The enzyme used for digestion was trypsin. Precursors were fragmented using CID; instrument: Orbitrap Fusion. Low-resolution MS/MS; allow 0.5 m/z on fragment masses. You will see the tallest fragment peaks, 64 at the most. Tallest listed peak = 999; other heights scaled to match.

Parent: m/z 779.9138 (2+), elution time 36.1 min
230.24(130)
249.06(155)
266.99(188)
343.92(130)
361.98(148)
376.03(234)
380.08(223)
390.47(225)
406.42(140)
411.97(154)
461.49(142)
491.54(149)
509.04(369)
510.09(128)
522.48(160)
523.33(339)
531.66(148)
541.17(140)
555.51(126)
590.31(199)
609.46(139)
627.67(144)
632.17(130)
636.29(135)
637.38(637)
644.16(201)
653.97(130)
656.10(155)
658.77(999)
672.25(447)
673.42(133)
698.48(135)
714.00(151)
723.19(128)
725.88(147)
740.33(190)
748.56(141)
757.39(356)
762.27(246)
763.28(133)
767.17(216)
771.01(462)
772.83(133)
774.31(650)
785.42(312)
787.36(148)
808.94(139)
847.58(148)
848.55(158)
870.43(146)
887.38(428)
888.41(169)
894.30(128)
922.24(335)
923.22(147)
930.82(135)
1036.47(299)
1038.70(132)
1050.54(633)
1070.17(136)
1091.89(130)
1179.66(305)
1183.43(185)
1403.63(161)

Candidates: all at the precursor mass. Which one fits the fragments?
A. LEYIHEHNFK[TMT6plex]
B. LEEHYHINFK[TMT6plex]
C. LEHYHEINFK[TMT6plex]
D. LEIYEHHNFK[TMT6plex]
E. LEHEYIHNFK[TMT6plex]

E, sequence LEHEYIHNFK[TMT6plex].

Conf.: near certain, 99%
Peaks accounted for: 361.98 b3-H2O, 376.03 y1, 380.08 b3, 509.04 b4, 510.09 b4 M+1, 523.33 y2, 590.31 y7++, 637.38 y3, 658.77 y8++, 672.25 b5, 673.42 b5 M+1, 757.39 y4-NH3 or a6, 767.17 b6-H2O, 771.01 p-H2O++, 774.31 y4, 785.42 b6, 870.43 y5-NH3, 887.38 y5, 888.41 y5 M+1, 922.24 b7, 923.22 b7 M+1, 1036.47 b8, 1050.54 y6, 1179.66 y7, 1183.43 b9